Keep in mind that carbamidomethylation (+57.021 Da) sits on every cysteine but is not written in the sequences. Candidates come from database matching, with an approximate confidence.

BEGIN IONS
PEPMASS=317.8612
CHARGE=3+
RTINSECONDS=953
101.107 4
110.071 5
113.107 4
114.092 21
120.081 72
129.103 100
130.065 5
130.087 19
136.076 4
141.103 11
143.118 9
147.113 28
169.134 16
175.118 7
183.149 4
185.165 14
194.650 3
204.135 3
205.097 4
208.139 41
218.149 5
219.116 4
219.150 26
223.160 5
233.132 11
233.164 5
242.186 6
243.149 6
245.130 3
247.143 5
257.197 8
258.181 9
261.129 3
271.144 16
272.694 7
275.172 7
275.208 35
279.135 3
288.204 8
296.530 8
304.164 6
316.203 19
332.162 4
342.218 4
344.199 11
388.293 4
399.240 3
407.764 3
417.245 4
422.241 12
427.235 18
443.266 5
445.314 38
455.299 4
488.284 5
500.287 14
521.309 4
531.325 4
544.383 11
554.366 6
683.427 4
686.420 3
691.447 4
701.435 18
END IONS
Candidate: M[Oxidation]IFVGIKK
Conf.: 99%
Modifications: oxidation on M1; Precursor mass error: -0.6 ppm; Matched intensity: 53%; Backbone bonds with an ion: 6 of 7; Source protein: Cytochrome c (CYCS, P99999); Position in protein: 81-88; Stretches of unproven order: M1-I2
What each peak is:
101.107	K immonium
120.081	F immonium
129.103	y1-18
130.087	y1-17
147.113	y1
194.650	y3(2+)
223.160	y4(2+)
233.132	a2
257.197	y2-18
258.181	y2-17
261.129	b2
272.694	y5(2+)
275.208	y2
296.530	precursor-64(3+)
304.164	internal-FVG
344.199	b3-64
388.293	y3
443.266	b4-64
445.314	y4
500.287	b5-64
544.383	y5
691.447	y6

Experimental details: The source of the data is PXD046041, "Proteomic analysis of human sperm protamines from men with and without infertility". Species of origin: Homo sapiens. Hypotonic sperm lysis, reduction/alkylation, HCl acid extraction and TCA precipitation of protamines; SDS-PAGE protamine 1/2 bands digested with trypsin, chymotrypsin or elastase; nanoLC C18 30 min gradient, Orbitrap Fusion Lumos data-dependent MS/MS. Sample details: material: sperm; extract: acid-extracted protamines, gel bands of protamine 1 and 2. Cleaved with trypsin. Mass spectrometer used: Orbitrap Fusion Lumos.